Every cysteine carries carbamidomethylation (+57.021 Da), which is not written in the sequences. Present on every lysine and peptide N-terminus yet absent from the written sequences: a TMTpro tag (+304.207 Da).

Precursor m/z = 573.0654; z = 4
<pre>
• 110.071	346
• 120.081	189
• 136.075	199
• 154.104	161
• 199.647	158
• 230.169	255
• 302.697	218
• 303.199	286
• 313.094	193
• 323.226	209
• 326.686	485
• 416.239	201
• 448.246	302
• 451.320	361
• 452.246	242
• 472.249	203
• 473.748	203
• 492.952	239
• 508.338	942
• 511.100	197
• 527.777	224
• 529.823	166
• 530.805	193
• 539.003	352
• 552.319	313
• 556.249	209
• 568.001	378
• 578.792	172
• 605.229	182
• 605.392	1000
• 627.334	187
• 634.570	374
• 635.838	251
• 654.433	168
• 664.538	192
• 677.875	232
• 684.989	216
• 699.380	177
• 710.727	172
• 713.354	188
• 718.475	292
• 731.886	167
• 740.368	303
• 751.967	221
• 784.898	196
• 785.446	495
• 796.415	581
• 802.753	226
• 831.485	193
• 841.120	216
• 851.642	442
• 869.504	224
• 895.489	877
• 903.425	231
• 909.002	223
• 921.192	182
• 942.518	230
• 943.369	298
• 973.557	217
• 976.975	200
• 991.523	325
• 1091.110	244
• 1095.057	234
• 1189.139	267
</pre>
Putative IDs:
#1 M(ox)LSSGVCTSTVQLPGK - 0.90
Mods: oxidation on M1; Chemical formula: C85[13C]14H171N21[15N]4O31S2; Theoretical neutral mass: 2288.2365 Da; Precursor mass error: -1.8 ppm; Intensity explained: 26%; Bond coverage: 7 of 15; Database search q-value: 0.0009; Source protein: Retinol dehydrogenase 11 (RDH11, Q8TC12); Species: Homo sapiens; Neutral mass: 2288.232 Da; Order not fixed by the main ion series: L2-G5, C7-Q12
Annotated peaks: y3 = 605.392, y2 = 508.338, b6 = 895.489, b5 = 796.415, y1 = 451.320, y4 = 718.475, y3^2+ = 303.199, b1 = 452.246, b6-CH4SO = 831.485

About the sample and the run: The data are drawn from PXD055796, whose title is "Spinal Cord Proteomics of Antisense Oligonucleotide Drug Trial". Sample source (organism): Homo sapiens. Recorded for this sample: run type: fraction series; material: spinal cord tissue; extract: high-pH reversed-phase peptide fraction; fraction: 25. Protease used: trypsin. How were the spectra acquired? On Orbitrap Astral, using HCD.